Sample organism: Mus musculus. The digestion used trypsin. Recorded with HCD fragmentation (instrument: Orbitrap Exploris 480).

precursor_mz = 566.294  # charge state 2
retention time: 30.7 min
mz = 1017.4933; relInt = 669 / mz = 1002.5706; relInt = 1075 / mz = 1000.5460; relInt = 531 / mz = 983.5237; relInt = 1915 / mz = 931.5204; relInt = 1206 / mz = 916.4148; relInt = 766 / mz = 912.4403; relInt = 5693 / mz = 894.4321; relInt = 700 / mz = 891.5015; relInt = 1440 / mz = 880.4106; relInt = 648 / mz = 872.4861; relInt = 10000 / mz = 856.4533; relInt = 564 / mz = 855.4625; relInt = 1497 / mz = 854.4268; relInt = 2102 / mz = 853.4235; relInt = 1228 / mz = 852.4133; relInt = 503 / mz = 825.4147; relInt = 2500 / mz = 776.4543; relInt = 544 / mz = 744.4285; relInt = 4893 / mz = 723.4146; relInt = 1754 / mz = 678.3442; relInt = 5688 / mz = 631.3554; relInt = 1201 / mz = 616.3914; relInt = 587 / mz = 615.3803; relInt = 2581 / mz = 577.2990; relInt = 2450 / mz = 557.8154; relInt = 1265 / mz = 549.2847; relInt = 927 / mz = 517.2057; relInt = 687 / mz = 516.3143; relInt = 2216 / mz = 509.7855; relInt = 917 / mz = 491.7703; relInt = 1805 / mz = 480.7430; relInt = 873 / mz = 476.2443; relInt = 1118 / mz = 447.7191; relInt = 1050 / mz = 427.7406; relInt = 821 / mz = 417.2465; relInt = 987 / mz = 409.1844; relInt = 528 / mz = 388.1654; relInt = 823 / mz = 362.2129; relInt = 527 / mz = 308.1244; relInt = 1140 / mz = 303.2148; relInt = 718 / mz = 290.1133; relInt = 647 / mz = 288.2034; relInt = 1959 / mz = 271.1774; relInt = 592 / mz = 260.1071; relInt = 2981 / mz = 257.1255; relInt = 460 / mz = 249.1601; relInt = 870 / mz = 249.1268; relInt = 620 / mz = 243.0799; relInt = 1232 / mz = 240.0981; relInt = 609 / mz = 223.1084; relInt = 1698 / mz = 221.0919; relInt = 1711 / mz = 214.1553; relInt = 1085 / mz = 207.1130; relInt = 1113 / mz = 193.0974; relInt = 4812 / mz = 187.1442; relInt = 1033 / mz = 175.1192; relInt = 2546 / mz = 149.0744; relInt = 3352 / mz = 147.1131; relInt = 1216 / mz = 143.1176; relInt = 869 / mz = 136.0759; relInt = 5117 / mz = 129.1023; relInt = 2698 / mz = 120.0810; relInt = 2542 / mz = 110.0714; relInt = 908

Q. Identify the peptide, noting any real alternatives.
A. MQQEVVELR
Assignment confidence: almost certain

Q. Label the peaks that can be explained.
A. 175.1192 (y(1)) | 243.0799 (b(2)-17) | 260.1071 (b(2)) | 271.1774 (y(2)-17) | 288.2034 (y(2)) | 388.1654 (b(3)) | 417.2465 (y(3)) | 427.7406 (y(7)-18^2+) | 491.7703 (y(8)-18^2+) | 516.3143 (y(4)) | 517.2057 (b(4)) | 615.3803 (y(5)) | 744.4285 (y(6)) | 855.4625 (y(7)-17) | 872.4861 (y(7)) | 983.5237 (y(8)-17) | 1000.5460 (y(8))
Looks chimeric with: GYSFTTTAER, charge 2, m/z 566.77; its peaks: 221.0919 (b(2)) | 308.1244 (b(3)) | 476.2443 (y(4)) | 577.2990 (y(5)) | 678.3442 (y(6)) | 825.4147 (y(7)) | 912.4403 (y(8))